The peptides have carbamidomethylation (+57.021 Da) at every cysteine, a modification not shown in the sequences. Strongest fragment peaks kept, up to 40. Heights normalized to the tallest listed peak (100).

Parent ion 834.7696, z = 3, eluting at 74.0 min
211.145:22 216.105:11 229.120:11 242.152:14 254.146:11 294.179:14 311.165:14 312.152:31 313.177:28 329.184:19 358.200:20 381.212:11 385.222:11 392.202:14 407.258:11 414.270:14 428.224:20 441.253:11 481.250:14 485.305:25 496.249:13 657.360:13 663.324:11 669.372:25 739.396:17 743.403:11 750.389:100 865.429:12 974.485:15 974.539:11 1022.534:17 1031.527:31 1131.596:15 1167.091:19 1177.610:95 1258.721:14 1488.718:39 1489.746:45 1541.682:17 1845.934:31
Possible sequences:
1) AVASLNTPLFPVDPSKDPMDFLK (fairly confident)
Calculated mass: 2501.2876 Da
Precursor mass error: -0.3 ppm
Intensity explained: 40%
Residues whose order the peaks leave open: A1-A3, L5-T7, P8-F10, P11-D13, P14-K16, P18-D20, F21-K23
Identified fragments:
y3 407.258
y6 750.389
y7 865.429
y10 1177.610
y13 1488.718
y16 1845.934
b3 242.152
b4 329.184
b7 657.360
b4-H2O 311.165

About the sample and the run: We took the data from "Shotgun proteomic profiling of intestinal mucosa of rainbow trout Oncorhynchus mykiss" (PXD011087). Sample origin: Oncorhynchus mykiss. Recorded for this sample: material: posterior intestinal mucosa; treatment: mock exposure (sterile tryptic soya broth); time: 3 days post exposure; extract: FASP tryptic digest. Proteolysis: trypsin. Which instrument? TripleTOF 5600.